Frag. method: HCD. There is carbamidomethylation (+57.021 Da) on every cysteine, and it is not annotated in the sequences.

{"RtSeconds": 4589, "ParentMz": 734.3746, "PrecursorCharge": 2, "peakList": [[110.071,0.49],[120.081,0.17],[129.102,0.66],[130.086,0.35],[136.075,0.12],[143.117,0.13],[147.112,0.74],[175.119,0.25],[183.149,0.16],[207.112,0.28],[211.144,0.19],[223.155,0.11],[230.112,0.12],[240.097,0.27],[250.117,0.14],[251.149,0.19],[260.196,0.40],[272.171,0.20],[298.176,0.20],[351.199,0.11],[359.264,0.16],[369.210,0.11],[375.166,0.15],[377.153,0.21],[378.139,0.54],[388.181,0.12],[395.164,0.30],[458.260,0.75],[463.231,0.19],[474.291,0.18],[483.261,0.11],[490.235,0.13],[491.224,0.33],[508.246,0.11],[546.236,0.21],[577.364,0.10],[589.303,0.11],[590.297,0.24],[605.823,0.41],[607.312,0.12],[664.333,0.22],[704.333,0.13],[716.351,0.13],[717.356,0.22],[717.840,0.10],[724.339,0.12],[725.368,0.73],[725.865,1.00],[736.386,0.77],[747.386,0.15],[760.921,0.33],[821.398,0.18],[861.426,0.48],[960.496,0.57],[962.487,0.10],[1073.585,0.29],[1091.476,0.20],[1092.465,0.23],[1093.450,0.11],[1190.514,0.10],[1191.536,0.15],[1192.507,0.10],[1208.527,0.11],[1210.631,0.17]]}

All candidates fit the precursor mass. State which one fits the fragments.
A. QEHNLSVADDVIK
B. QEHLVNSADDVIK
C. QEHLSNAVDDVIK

The peptide is QEHLVNSADDVIK (B). b and y ions with a match: 8 for A, 13 for B and 10 for C.

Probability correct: 99%
Labelled peaks:
immonium H 110.071
y1-18 129.102
y1-17 130.086
y1 147.112
int(HL-28) 223.155
a2 230.112
b2-18 240.097
int(HL) 251.149
y2 260.196
y3 359.264
b3-18 377.153
b3-17 378.139
b3 395.164
y4 474.291
b4-18 490.235
b4-17 491.224
b4 508.246
b10-18(2+) 546.236
b5-18 589.303
b5-17 590.297
y11(2+) 605.823
b5 607.312
b6-17 704.333
precursor-18(2+) 725.368
precursor-17(2+) 725.865
y7 747.386
y8 861.426
y9 960.496
y10 1073.585
b10-18 1091.476
b10-17 1092.465
y11 1210.631